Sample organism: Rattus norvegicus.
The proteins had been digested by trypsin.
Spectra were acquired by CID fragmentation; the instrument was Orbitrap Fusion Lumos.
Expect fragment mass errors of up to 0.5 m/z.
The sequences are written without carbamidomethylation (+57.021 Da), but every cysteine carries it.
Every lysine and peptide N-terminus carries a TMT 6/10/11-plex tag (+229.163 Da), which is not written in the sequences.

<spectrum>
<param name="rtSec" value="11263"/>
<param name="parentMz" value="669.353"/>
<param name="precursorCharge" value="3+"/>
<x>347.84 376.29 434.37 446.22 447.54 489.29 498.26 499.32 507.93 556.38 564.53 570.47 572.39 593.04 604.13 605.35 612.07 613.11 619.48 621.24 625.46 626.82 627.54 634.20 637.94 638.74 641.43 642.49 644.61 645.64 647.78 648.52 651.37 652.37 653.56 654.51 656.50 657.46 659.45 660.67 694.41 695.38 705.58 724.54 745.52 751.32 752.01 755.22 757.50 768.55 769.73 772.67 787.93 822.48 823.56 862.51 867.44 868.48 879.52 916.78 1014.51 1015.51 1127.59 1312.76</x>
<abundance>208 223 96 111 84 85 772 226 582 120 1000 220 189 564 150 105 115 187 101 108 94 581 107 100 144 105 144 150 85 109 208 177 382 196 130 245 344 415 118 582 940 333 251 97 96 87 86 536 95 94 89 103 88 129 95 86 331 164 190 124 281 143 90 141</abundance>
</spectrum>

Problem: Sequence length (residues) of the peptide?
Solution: 15 residues in total.

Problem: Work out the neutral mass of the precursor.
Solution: Result 2005.037 Da; calc: (m/z − 1.00728) × 3.

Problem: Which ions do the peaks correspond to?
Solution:
- 498.26: y4+
- 694.41: y6+ +PV
- 347.84: y6++
- 822.48: y7+ +Q
- 879.52: y8+ +G
- 570.47: y10++ +FL
- 867.44: b5+
- 1014.51: b6+ +F
- 507.93: b6++
- 1127.59: b7+ +L
- 564.53: b7++
- 593.04: b8++ +G
- 1312.76: b9+ +Q
- 705.58: b10++ +P
- 755.22: b11++ +V
- 916.78: b14++ +PPE
- 499.32: y4+ 13C
- 695.38: y6+ 13C
- 868.48: b5+ 13C
- 1015.51: b6+ 13C

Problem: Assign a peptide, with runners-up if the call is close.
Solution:
* M[Oxidation]M[Oxidation]FPVFLGQPVPPER [confident]